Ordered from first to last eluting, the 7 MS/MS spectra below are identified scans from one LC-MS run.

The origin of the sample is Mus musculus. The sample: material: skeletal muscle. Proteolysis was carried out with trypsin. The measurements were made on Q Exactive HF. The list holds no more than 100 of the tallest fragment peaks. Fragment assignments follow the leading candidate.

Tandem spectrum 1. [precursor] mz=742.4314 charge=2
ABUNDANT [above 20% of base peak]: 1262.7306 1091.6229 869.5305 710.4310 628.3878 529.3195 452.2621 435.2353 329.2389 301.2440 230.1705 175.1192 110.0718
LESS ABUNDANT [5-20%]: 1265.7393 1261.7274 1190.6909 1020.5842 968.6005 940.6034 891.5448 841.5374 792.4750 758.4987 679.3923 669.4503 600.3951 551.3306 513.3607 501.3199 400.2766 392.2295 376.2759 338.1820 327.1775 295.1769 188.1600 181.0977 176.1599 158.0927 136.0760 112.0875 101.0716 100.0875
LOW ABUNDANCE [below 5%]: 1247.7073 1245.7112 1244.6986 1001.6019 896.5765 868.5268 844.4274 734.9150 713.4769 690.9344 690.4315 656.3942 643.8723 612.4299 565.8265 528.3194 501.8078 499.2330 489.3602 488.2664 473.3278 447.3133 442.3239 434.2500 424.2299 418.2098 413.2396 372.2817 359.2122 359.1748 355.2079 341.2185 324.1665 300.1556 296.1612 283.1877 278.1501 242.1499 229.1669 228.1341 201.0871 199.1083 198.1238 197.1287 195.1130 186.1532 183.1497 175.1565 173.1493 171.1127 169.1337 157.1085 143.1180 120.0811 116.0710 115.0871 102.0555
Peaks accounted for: 175.1192 [y1]; 329.2389 [b1]; 400.2766 [b2]; 529.3195 [b3]; 628.3878 [b4]; 869.5305 [b6]; 968.6005 [b7]; 157.1085 [y1-H2O]; 158.0927 [y1-NH3]; 355.2079 [y3-CH4SO]; 452.2621 [y4-CH4SO]; 499.2330 [y4-NH3]; 551.3306 [y5-CH4SO]; 679.3923 [y6-CH4SO]; 792.4750 [y7-CH4SO]; 891.5448 [y8-CH4SO]; 1020.5842 [y9-CH4SO]; 1091.6229 [y10-CH4SO]; 301.2440 [a1]; 372.2817 [a2]; 501.3199 [a3]; 600.3951 [a4]; 841.5374 [a6]; 940.6034 [a7]; 710.4310 [p-CH4SO^2]; 300.1556 [internal AEV]; 341.2185 [internal VLQ]; 413.2396 [internal AEVL]; 101.0716 [Q immonium]; 102.0555 [E immonium]; 112.0875 [R-NH3 immonium]; 230.1705 [whole tag]
Candidates, best first: {"[+229.1629]-VAEVLQVPPM[+15.9949]R": 0.99}
Elemental formula: C63[13C]4H115N16[15N]O18S | Calculated mass: 1482.8431 Da | Bonds covered: 7 of 10

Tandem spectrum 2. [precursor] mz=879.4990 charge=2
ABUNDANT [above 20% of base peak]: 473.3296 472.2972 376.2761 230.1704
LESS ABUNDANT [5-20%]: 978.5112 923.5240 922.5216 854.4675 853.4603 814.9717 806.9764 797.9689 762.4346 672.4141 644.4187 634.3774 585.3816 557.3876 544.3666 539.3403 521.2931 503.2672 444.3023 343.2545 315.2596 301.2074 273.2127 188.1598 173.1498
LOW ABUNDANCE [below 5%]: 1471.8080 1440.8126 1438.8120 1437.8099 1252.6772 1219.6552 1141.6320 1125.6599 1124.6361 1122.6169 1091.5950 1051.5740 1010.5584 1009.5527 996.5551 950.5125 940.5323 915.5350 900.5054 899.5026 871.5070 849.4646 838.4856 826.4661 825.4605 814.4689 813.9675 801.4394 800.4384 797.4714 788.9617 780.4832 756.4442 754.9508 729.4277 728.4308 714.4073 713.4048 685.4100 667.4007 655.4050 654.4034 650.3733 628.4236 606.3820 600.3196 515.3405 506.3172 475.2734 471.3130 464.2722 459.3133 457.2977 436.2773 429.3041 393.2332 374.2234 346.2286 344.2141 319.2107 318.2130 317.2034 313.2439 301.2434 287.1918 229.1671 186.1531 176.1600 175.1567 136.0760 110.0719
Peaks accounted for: 376.2761 [y1]; 539.3403 [y2]; 667.4007 [y3]; 780.4832 [y4]; 996.5551 [y6]; 301.2074 [b1]; 464.2722 [b2]; 521.2931 [b3]; 634.3774 [b4]; 762.4346 [b5]; 849.4646 [b6]; 978.5112 [b7]; 1091.5950 [b8]; 1219.6552 [b9]; 650.3733 [y3-NH3]; 273.2127 [a1]; 436.2773 [a2]; 606.3820 [a4]; 950.5125 [a7]; 136.0760 [Y immonium]; 230.1704 [whole tag]
Candidates, best first: {"[+229.1629]-AYGLQSELQYK[+229.1629]": 0.99}
Elemental formula: C75[13C]8H130N16[15N]2O23 | Calculated mass: 1756.9765 Da | Bonds covered: 10 of 10

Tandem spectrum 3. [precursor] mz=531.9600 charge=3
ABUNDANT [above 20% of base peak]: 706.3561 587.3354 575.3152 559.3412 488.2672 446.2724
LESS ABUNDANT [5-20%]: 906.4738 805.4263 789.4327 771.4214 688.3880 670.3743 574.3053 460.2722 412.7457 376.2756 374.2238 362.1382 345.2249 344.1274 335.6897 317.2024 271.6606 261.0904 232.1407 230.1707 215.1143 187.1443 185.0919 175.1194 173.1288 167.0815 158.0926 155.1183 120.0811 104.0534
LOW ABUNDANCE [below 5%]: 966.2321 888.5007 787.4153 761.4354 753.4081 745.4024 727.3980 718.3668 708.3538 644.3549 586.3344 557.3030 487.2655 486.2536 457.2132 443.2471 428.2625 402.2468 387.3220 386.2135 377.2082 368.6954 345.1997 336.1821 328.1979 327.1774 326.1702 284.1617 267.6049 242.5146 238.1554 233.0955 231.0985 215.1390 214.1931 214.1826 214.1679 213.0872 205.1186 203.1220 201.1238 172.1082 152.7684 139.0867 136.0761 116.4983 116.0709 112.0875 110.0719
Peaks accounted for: 175.1194 [y1]; 232.1407 [y2]; 345.2249 [y3]; 446.2724 [y4]; 575.3152 [y5]; 706.3561 [y6]; 805.4263 [y7]; 906.4738 [y8]; 317.2024 [b1]; 374.2238 [b2]; 488.2672 [b3]; 587.3354 [b4]; 688.3880 [b5]; 789.4327 [b6]; 888.5007 [b7]; 158.0926 [y1-NH3]; 215.1143 [y2-NH3]; 328.1979 [y3-NH3]; 428.2625 [y4-H2O]; 557.3030 [y5-H2O]; 787.4153 [y7-H2O]; 670.3743 [b5-H2O]; 771.4214 [b6-H2O]; 460.2722 [a3]; 559.3412 [a4]; 761.4354 [a6]; 173.1288 [internal VT-CO]; 187.1443 [internal TI-CO]; 201.1238 [internal VT]; 213.0872 [internal ET-H2O]; 215.1390 [internal TI]; 231.0985 [internal ET]; 233.0955 [internal ME-CO]; 261.0904 [internal ME]; 344.1274 [internal MET-H2O]; 362.1382 [internal MET]; 104.0534 [M immonium]; 112.0875 [R-NH3 immonium]; 230.1707 [whole tag]
Candidates, best first: {"[+229.1629]-SGNVTTVMETIGR": 0.90}
Elemental formula: C63[13C]4H117N18[15N]O23S | Calculated mass: 1592.8395 Da | Bonds covered: 12 of 12

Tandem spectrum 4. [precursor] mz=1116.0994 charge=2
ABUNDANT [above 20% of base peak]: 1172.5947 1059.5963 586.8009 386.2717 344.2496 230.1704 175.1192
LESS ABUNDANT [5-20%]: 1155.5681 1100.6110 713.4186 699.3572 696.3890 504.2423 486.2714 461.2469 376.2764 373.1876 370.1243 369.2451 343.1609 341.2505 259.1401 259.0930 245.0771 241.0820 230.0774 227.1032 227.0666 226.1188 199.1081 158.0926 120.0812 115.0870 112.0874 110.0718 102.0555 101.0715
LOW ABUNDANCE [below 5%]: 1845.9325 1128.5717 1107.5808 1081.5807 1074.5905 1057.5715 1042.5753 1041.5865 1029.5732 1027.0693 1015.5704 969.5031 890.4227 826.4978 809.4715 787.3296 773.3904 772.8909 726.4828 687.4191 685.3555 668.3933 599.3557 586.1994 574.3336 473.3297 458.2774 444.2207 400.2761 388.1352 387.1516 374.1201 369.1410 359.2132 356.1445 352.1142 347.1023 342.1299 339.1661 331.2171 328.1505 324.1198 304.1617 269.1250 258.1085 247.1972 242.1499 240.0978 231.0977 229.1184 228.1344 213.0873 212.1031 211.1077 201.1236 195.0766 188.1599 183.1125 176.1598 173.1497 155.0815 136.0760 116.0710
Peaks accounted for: 175.1192 [y1]; 461.2469 [y5]; 574.3336 [y6]; 687.4191 [y7]; 1059.5963 [y10]; 1845.9325 [y17]; 386.2717 [b1]; 713.4186 [b4]; 826.4978 [b5]; 1057.5715 [b7]; 1172.5947 [b8]; 699.3572 [b10^2]; 772.8909 [b11^2]; 158.0926 [y1-NH3]; 259.1401 [y2-NH3]; 444.2207 [y5-NH3]; 1041.5865 [y10-H2O]; 1042.5753 [y10-NH3]; 696.3890 [b4-NH3]; 809.4715 [b5-NH3]; 969.5031 [b6-NH3]; 1155.5681 [b8-NH3]; 1029.5732 [a7]; 1107.5808 [p-NH3^2]; 228.1344 [internal IGG]; 328.1505 [internal PTE]; 347.1023 [internal C[+57.0215]AD]; 373.1876 [internal PQF]; 486.2714 [internal PQFI]; 599.3557 [internal PQFII]; 101.0715 [Q immonium]; 102.0555 [E immonium]; 112.0874 [R-NH3 immonium]; 120.0812 [F immonium]; 230.1704 [whole tag]; 773.3904 [b11^2+i]
Candidates, best first: {"[+229.1629]-RPTEIC[+57.0215]ADPQFIIGGATR": 0.99}
Elemental formula: C94[13C]4H160N27[15N]O29S | Calculated mass: 2230.1731 Da | Bonds covered: 10 of 17

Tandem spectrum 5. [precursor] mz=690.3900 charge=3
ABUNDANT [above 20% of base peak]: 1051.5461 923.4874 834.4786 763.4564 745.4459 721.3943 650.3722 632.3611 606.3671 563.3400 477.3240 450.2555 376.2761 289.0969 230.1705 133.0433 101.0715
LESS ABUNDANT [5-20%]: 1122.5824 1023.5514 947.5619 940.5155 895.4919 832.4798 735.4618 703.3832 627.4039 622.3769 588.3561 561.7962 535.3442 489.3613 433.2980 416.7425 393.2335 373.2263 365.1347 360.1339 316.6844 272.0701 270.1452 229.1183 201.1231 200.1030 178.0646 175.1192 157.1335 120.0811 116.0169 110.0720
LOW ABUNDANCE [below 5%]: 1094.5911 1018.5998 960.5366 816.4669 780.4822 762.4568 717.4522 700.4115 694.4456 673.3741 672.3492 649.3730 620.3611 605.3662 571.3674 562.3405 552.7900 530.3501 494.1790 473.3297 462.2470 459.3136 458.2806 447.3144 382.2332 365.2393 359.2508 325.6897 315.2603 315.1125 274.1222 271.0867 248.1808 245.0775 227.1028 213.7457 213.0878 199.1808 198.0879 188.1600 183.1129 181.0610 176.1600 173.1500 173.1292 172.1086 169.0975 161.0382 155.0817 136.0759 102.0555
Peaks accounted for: 376.2761 [y1]; 477.3240 [y2]; 606.3671 [y3]; 721.3943 [y4]; 834.4786 [y5]; 947.5619 [y6]; 1018.5998 [y7]; 393.2335 [b1]; 450.2555 [b2]; 563.3400 [b3]; 650.3722 [b4]; 763.4564 [b5]; 923.4874 [b6]; 1051.5461 [b7]; 1122.5824 [b8]; 359.2508 [y1-NH3]; 459.3136 [y2-H2O]; 588.3561 [y3-H2O]; 703.3832 [y4-H2O]; 816.4669 [y5-H2O]; 632.3611 [b4-H2O]; 745.4459 [b5-H2O]; 365.2393 [a1]; 535.3442 [a3]; 622.3769 [a4]; 735.4618 [a5]; 895.4919 [a6]; 1023.5514 [a7]; 1094.5911 [a8]; 172.1086 [internal QA-CO]; 173.1292 [internal IS-CO]; 183.1129 [internal IS-H2O]; 200.1030 [internal QA]; 201.1231 [internal IS]; 229.1183 [internal LD]; 245.0775 [internal DE]; 274.1222 [internal LC[+57.0215]]; 289.0969 [internal C[+57.0215]Q]; 360.1339 [internal C[+57.0215]QA]; 101.0715 [Q immonium]; 102.0555 [E immonium]; 133.0433 [C(cam) immonium]; 136.0759 [Y immonium]; 230.1705 [whole tag]
Candidates, best first: {"[+229.1629]-YGISLC[+57.0215]QAILDETK[+229.1629]": 0.90}
Elemental formula: C86[13C]8H155N19[15N]2O28S | Calculated mass: 2068.1280 Da | Bonds covered: 13 of 13

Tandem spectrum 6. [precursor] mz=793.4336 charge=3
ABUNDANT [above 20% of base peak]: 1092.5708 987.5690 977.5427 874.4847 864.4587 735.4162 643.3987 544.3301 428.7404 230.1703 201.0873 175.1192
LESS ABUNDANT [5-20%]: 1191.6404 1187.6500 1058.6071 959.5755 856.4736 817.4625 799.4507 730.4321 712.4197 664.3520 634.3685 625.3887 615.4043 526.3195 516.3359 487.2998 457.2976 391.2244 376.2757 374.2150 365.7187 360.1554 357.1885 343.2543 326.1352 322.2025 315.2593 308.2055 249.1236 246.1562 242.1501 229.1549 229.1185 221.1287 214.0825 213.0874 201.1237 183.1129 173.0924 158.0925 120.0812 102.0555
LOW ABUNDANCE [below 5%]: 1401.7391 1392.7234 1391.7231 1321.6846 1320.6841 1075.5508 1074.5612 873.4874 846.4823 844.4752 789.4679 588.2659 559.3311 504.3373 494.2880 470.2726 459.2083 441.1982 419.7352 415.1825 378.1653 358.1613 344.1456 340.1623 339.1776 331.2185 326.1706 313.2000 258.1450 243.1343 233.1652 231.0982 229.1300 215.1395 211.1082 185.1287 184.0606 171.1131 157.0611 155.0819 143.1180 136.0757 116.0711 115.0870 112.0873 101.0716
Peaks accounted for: 175.1192 [y1]; 246.1562 [y2]; 374.2150 [y3]; 487.2998 [y4]; 634.3685 [y5]; 735.4162 [y6]; 864.4587 [y7]; 977.5427 [y8]; 1092.5708 [y9]; 1191.6404 [y10]; 1320.6841 [y11]; 1391.7231 [y12]; 343.2543 [b1]; 457.2976 [b2]; 544.3301 [b3]; 643.3987 [b4]; 730.4321 [b5]; 817.4625 [b6]; 874.4847 [b7]; 987.5690 [b8]; 1058.6071 [b9]; 1187.6500 [b10]; 1401.7391 [b12]; 158.0925 [y1-NH3]; 229.1300 [y2-NH3]; 357.1885 [y3-NH3]; 470.2726 [y4-NH3]; 1074.5612 [y9-H2O]; 1075.5508 [y9-NH3]; 526.3195 [b3-H2O]; 625.3887 [b4-H2O]; 712.4197 [b5-H2O]; 799.4507 [b6-H2O]; 856.4736 [b7-H2O]; 315.2593 [a1]; 516.3359 [a3]; 615.4043 [a4]; 789.4679 [a6]; 959.5755 [a8]; 143.1180 [internal GL-CO]; 171.1131 [internal GL]; 173.0924 [internal AE-CO]; 185.1287 [internal LA]; 201.0873 [internal AE]; 201.1237 [internal EV-CO]; 211.1082 [internal EV-H2O]; 213.0874 [internal ET-H2O]; 215.1395 [internal LE-CO]; 221.1287 [internal TF-CO]; 229.1185 [internal EV]; 231.0982 [internal ET]; 242.1501 [internal LQ]; 243.1343 [internal LE]; 249.1236 [internal TF]; 258.1450 [internal SGL]; 326.1352 [internal EVD-H2O]; 344.1456 [internal EVD]; 358.1613 [internal DLE]; 360.1554 [internal ETF-H2O]; 378.1653 [internal ETF]; 415.1825 [internal AEVD]; 459.2083 [internal DLET]; 101.0716 [Q immonium]; 102.0555 [E immonium]; 112.0873 [R-NH3 immonium]; 120.0812 [F immonium]; 230.1703 [whole tag]; 1321.6846 [y11+i]; 1392.7234 [y12+i]
Candidates, best first: {"[+229.1629]-INSVSSGLAEVDLETFLQAR": 0.99}
Elemental formula: C101[13C]4H173N26[15N]O35 | Calculated mass: 2377.2692 Da | Bonds covered: 19 of 19

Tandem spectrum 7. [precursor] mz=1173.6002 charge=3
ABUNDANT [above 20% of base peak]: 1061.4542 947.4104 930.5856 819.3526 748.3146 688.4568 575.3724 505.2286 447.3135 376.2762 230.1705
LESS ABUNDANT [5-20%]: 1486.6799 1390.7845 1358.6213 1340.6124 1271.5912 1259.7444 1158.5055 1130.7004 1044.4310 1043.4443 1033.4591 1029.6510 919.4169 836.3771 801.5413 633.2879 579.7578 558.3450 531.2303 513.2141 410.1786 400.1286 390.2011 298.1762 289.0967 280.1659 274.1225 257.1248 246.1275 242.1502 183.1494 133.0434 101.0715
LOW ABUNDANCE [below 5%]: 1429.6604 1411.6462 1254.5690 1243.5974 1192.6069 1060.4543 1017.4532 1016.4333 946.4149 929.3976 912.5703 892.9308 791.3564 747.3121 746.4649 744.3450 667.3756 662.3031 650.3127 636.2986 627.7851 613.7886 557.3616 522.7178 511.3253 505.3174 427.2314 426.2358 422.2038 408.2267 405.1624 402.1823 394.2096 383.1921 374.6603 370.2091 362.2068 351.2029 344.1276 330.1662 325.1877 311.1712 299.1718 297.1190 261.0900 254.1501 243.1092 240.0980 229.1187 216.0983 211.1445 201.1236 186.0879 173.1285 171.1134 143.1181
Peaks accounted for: 376.2762 [y1]; 447.3135 [y2]; 575.3724 [y3]; 688.4568 [y4]; 801.5413 [y5]; 930.5856 [y6]; 1029.6510 [y7]; 1130.7004 [y8]; 1259.7444 [y9]; 1390.7845 [y10]; 390.2011 [b1]; 505.2286 [b2]; 633.2879 [b3]; 748.3146 [b4]; 819.3526 [b5]; 947.4104 [b6]; 1061.4542 [b7]; 1158.5055 [b8]; 1271.5912 [b9]; 1358.6213 [b10]; 1429.6604 [b11]; 1486.6799 [b12]; 557.3616 [y3-H2O]; 558.3450 [y3-NH3]; 912.5703 [y6-H2O]; 929.3976 [b6-H2O]; 1043.4443 [b7-H2O]; 1044.4310 [b7-NH3]; 1254.5690 [b9-NH3]; 1340.6124 [b10-H2O]; 1411.6462 [b11-H2O]; 362.2068 [a1]; 791.3564 [a5]; 919.4169 [a6]; 1033.4591 [a7]; 1243.5974 [a9]; 143.1181 [internal GL-CO]; 171.1134 [internal GL]; 173.1285 [internal LS-CO]; 183.1494 [internal PL-CO]; 186.0879 [internal QG]; 201.1236 [internal LS]; 211.1445 [internal PL]; 216.0983 [internal SAG]; 229.1187 [internal VE]; 242.1502 [internal LQ]; 243.1092 [internal QN]; 246.1275 [internal C[+57.0215]L-CO]; 257.1248 [internal QGA]; 261.0900 [internal ME]; 274.1225 [internal C[+57.0215]L]; 280.1659 [internal PLS-H2O]; 289.0967 [internal GAC[+57.0215]]; 298.1762 [internal PLS]; 299.1718 [internal GLQ]; 325.1877 [internal NPL]; 330.1662 [internal ETV]; 370.2091 [internal AGLQ]; 402.1823 [internal GAC[+57.0215]L]; 405.1624 [internal C[+57.0215]LM]; 426.2358 [internal PLSAG]; 101.0715 [Q immonium]; 133.0434 [C(cam) immonium]; 230.1705 [whole tag]
Candidates, best first: {"[+229.1629]-C[+57.0215]DQDAQNPLSAGLQGAC[+57.0215]LMETVELLQAK[+229.1629]": 0.99}
Elemental formula: C142[13C]8H250N38[15N]2O50S3 | Calculated mass: 3517.7621 Da | Bonds covered: 22 of 27